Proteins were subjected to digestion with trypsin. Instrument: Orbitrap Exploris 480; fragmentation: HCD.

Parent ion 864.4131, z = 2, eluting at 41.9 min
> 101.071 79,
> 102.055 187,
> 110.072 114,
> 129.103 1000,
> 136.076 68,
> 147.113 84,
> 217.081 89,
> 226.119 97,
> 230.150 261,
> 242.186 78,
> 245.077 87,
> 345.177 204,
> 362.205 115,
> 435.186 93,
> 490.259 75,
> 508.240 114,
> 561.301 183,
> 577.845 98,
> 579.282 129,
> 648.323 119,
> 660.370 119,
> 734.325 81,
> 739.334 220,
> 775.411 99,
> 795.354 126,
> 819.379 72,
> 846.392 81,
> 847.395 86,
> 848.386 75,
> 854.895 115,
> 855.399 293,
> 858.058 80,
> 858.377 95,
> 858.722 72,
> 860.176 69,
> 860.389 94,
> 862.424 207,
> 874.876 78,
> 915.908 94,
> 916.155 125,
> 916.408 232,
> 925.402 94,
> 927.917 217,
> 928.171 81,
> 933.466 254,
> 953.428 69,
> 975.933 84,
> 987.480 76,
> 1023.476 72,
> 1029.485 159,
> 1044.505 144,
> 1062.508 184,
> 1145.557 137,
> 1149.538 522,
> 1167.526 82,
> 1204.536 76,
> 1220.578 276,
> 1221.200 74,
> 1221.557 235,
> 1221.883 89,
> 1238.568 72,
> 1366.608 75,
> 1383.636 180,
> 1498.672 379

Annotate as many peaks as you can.
m/z 147.113: y1+ +K
m/z 362.205: y3+ +NT
m/z 490.259: y4+ +Q
m/z 561.301: y5+ +A
m/z 660.370: y6+ +V
m/z 862.424: y8+ +SD
m/z 933.466: y9+ +A
m/z 1062.508: y10+ +E
m/z 1149.538: y11+ +S
m/z 1220.578: y12+ +A
m/z 1383.636: y13+ +Y
m/z 1498.672: y14+ +D
m/z 230.150: b2+ +TK
m/z 345.177: b3+ +D
m/z 508.240: b4+ +Y
m/z 579.282: b5+ +A
m/z 795.354: b7+ +SE
m/z 953.428: b9+ +AS
m/z 1167.526: b11+ +DV
m/z 1238.568: b12+ +A
m/z 1366.608: b13+ +Q
m/z 129.103: y1-H2O+
m/z 1044.505: y10-H2O+
m/z 848.386: b8-H2O+
m/z 855.399: precursor-H2O++
m/z 217.081: SE internal
m/z 101.071: Imm-Q
m/z 102.055: Imm-E
m/z 136.076: Imm-Y

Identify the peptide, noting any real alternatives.
TKDYASEASDVAQNTK (almost certain, 99%)

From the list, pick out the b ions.
b2, b3, b4, b5, b7, b9, b11, b12 and b13.

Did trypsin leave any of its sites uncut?
The enzyme failed to cut after K2, giving a count of 1.

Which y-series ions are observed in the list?
y1, y3, y4, y5, y6, y8, y9, y10, y11, y12, y13 and y14.